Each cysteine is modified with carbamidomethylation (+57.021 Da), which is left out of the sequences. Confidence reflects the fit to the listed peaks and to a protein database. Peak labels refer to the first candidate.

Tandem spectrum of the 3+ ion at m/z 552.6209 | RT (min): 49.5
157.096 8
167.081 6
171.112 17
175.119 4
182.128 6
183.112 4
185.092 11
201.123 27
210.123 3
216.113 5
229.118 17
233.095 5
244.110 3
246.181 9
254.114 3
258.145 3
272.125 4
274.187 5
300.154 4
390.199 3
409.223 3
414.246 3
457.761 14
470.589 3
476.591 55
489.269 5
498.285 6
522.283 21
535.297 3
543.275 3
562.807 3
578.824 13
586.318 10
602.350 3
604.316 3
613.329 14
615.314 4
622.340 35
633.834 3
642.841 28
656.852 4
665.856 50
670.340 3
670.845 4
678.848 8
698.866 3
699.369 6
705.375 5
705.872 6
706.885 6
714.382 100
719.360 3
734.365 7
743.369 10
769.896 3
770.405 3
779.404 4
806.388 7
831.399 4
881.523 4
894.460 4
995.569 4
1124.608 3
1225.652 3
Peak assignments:
246.18  y(2) +VK
881.52  y(8)
995.57  y(9) +N
498.29  y(9)²⁺
1124.61  y(10) +E
562.81  y(10)²⁺
1225.65  y(11) +T
613.33  y(11)²⁺
678.85  y(12)²⁺ +M
743.37  y(13)²⁺ +E
171.11  b(2) +AV
300.15  b(3) +E
604.32  y(11)-H2O²⁺
670.34  y(12)-NH3²⁺
734.37  y(13)-H2O²⁺
670.85  y(12)-NH3²⁺ 13C
Suggested sequence: AVEMTENGSHQLIVK
Posterior probability: 0.90
Modified residues: none | Formula: C70H118N20O24S | Calculated monoisotopic mass: 1654.8349 Da | Error: +3.6 ppm

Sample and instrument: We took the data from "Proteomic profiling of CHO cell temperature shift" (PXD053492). Source species: Cricetulus griseus. Experimental condition: strain: CHO-K1 (monoclonal antibody producing); material: cells; medium: SFM-II; treatment: 37 °C (no shift). Proteins were cut into peptides with trypsin. MS2 spectra: HCD, acquired on Orbitrap Eclipse.